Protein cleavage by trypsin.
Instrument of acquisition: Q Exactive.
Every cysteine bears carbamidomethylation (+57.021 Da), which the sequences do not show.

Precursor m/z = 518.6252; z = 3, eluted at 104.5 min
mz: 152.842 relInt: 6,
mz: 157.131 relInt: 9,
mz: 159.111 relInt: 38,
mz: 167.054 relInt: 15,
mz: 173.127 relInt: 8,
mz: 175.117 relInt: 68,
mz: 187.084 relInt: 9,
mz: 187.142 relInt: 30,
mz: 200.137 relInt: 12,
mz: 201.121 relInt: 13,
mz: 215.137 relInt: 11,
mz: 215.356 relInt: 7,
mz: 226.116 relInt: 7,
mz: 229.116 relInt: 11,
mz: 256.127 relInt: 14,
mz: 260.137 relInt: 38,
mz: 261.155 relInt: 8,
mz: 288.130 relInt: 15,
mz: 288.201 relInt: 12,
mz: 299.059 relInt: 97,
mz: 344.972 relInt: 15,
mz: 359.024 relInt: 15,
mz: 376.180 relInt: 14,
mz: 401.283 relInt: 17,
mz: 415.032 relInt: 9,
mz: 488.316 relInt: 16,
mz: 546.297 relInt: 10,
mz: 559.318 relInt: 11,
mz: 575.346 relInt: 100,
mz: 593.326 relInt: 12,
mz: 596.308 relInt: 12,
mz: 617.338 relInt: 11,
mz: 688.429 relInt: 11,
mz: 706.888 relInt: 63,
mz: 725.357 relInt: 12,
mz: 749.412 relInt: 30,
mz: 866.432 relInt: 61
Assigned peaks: 173.13 int. IS-28; 175.12 y1; 201.12 int. IS; 256.13 b2; 288.20 y2; 401.28 y3; 488.32 y4; 575.35 y5; 593.33 y10^2+; 688.43 y6; 706.89 y12^2+; 866.43 b7
Peptide candidates: {"(ac)-VNIRPDEISSIIR": "very high, 99%"}
Modified residues: acetylation on the N-terminus
Calculated monoisotopic mass: 1552.8573 Da
Explained intensity: 46%
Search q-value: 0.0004
Stretches of unproven order: R4-E7